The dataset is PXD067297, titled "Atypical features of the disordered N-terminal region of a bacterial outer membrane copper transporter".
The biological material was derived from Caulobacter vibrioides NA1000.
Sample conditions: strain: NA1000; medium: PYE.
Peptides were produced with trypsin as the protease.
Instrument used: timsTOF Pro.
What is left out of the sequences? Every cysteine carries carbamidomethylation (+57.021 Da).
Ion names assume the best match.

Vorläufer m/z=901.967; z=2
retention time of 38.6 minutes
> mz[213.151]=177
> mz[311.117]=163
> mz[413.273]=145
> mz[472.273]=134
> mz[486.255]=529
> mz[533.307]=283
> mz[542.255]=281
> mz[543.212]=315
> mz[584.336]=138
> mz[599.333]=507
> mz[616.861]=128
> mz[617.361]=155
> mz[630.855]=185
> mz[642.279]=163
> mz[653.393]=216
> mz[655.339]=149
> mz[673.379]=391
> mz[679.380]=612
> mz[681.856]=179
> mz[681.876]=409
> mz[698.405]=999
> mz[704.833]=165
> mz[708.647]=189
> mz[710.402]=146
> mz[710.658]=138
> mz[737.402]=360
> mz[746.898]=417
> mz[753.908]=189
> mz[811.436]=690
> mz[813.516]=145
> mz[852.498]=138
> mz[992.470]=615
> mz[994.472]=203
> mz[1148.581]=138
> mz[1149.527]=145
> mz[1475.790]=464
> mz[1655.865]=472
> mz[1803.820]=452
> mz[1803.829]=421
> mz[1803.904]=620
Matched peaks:
ion	m/z
b(5)+	542.26
y(4)+	543.21
b(12)++	630.86
y(5)+	642.28
b(6)+	655.34
b(14)++	746.90
b(7)+	811.44
y(9)+	992.47
y(10)+	1148.58
b(15)+	1655.87
Matches:
* GQIDQIRPGPVVTMYE | low
Observed mass: 1801.919 Da